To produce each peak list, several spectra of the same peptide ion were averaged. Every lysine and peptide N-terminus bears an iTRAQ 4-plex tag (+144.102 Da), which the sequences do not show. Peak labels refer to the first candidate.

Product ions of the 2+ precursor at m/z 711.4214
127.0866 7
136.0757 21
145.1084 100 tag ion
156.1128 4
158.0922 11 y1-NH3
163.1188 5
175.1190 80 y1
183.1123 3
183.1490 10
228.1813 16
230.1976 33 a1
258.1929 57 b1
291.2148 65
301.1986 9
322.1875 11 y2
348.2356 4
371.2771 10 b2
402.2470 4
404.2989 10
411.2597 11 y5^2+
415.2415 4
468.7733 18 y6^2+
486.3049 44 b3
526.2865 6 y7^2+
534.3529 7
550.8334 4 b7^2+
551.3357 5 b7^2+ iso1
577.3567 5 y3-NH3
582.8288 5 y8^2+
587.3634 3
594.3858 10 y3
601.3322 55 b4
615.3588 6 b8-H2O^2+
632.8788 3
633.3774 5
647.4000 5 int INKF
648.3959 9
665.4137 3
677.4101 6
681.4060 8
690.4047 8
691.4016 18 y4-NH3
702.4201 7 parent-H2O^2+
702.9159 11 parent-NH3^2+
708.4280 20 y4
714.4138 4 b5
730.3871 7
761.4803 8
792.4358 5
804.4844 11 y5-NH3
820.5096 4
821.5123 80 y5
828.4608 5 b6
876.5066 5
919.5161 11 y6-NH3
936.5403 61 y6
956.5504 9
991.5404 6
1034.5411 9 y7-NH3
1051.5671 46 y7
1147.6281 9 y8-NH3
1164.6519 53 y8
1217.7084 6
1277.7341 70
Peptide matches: {"LIDDINKFR": "99%"}
PTMs: only the fixed ones
Chemical formula: C59[13C]6H108N16[15N]2O17
Calculated mass: 1420.8282 Da
Share of listed intensity explained: 71%
Cleavages seen: 8 of 8
Order not shown by the fragments: none

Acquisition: Derived from Plasmodium falciparum. The peptide ions were fragmented by HCD.